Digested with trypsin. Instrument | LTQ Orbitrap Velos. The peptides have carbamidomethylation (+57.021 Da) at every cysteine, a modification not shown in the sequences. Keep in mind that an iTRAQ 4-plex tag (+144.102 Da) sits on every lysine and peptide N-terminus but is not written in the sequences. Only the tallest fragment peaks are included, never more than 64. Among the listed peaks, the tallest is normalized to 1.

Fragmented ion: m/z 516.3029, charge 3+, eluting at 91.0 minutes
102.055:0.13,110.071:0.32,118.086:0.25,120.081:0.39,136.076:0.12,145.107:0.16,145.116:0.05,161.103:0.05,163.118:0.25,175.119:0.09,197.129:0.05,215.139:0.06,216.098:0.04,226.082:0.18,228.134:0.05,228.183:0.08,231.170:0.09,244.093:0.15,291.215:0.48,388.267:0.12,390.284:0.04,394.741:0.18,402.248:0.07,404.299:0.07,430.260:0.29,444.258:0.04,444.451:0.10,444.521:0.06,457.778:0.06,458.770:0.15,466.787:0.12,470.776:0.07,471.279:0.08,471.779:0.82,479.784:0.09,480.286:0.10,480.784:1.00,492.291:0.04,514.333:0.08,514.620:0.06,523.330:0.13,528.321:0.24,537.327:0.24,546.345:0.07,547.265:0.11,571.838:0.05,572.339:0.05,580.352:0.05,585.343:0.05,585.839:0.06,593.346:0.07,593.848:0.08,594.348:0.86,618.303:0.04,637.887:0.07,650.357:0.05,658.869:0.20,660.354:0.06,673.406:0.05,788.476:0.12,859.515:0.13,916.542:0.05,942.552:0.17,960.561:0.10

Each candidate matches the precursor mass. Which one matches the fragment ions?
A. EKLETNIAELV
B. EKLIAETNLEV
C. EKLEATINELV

Answer: C

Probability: 99%
Fragment matches: 118.086 (y1 +V) | 231.170 (y2 +L) | 546.345 (b2 +EK) | 788.476 (b4 +LE) | 394.741 (b4++) | 859.515 (b5 +A) | 430.260 (b5++) | 960.561 (b6 +T) | 480.784 (b6++) | 537.327 (b7++ +I) | 594.348 (b8++ +N) | 658.869 (b9++ +E) | 942.552 (b6-H2O) | 471.779 (b6-H2O++) | 528.321 (b7-H2O++) | 585.343 (b8-H2O++) | 585.839 (b8-NH3++) | 650.357 (b9-NH3++) | 197.129 (internal TI-H2O) | 215.139 (internal TI) | 216.098 (internal NE-CO) | 226.082 (internal NE-H2O) | 228.134 (internal IN) | 244.093 (internal NE) | 102.055 (immonium E)